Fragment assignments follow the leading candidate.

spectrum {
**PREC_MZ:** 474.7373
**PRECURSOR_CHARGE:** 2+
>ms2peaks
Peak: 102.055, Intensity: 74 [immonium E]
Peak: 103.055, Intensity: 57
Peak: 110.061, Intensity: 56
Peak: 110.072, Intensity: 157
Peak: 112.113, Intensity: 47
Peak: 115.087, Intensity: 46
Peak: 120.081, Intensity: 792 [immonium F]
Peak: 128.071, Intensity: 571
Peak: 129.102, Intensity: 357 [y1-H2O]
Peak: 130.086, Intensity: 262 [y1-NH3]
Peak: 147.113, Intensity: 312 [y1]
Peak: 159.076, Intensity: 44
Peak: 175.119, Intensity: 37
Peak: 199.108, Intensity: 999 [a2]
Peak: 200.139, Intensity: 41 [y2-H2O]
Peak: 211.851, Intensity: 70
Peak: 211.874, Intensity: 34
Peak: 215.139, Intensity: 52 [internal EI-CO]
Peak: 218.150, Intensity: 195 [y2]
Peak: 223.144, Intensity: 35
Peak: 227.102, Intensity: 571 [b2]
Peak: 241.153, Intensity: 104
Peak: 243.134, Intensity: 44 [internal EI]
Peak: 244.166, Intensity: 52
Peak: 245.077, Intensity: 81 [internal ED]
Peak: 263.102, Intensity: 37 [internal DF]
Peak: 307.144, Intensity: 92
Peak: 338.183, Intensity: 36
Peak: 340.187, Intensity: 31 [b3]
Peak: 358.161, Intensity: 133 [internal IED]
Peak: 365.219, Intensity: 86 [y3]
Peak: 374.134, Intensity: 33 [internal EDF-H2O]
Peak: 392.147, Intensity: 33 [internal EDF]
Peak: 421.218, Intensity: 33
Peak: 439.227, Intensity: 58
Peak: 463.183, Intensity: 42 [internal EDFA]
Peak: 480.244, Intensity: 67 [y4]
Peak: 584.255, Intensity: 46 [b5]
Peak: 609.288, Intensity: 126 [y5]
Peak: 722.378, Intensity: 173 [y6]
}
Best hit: [Delta:H(2)C(2)]-AEIEDFAK [probable, 85%]
Modifications: an acetaldehyde adduct on the N-terminus | Theoretical neutral mass: 947.4600 Da | Precursor mass error: +0.0 ppm | Intensity explained: 75% | Backbone bonds with an ion: 6 of 7 | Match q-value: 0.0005 | From protein: Trigger factor (tig, Q0KBK5) | Species: Cupriavidus necator | Neutral mass: 947.460 Da | Residues the ladder does not order: A1-E2

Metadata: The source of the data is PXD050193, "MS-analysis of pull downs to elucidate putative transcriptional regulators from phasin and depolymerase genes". Biological source: Cupriavidus necator H16. The sample: strain: Re2058/pCB113 (derived from H16); material: promoter pull-down eluate from crude protein extract; medium: mineral salts medium with canola oil and urea; treatment: promoter DNA pull-down. Peptides were generated by digestion with trypsin. Instrument = Q Exactive HF. Fragment peaks have been charge-reduced to 1+ wherever their charge could be determined.